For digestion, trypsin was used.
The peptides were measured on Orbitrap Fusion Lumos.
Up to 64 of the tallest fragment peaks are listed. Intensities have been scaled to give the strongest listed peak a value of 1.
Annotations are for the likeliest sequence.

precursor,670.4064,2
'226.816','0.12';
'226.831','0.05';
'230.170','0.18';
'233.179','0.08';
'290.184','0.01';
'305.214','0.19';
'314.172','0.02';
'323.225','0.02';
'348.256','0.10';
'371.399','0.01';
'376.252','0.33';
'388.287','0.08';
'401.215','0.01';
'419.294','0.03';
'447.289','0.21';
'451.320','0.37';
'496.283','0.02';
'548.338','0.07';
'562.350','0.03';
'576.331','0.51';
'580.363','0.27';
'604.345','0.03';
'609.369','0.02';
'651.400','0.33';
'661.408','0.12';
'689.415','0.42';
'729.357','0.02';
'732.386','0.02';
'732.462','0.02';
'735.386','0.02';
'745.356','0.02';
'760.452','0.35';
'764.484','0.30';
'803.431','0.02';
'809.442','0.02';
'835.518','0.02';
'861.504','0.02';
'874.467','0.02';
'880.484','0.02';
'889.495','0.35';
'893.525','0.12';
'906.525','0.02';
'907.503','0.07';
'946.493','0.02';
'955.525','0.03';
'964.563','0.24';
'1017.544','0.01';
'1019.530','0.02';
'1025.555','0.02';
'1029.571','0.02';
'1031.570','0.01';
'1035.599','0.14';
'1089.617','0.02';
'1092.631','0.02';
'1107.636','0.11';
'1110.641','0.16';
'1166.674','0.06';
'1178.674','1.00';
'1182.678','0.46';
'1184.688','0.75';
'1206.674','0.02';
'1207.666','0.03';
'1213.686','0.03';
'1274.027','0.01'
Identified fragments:
451.320: y(1)
580.363: y(2)
651.400: y(3)
764.484: y(4)
893.525: y(5)
964.563: y(6)
376.252: b(1)
447.289: b(2)
576.331: b(3)
689.415: b(4)
760.452: b(5)
889.495: b(6)
562.350: y(2)-H2O
348.256: a(1)
419.294: a(2)
548.338: a(3)
732.462: a(5)
861.504: a(6)
661.408: precursor-H2O 2+
314.172: internal AEL
305.214: whole tag
Matches: {"(+304.21)-AAELAEK(+304.21)": "high"}
Theoretical neutral mass: 1338.8004 Da
Intensity explained: 53%
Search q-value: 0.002
Measured neutral mass: 1338.798 Da
Order not shown by the fragments: none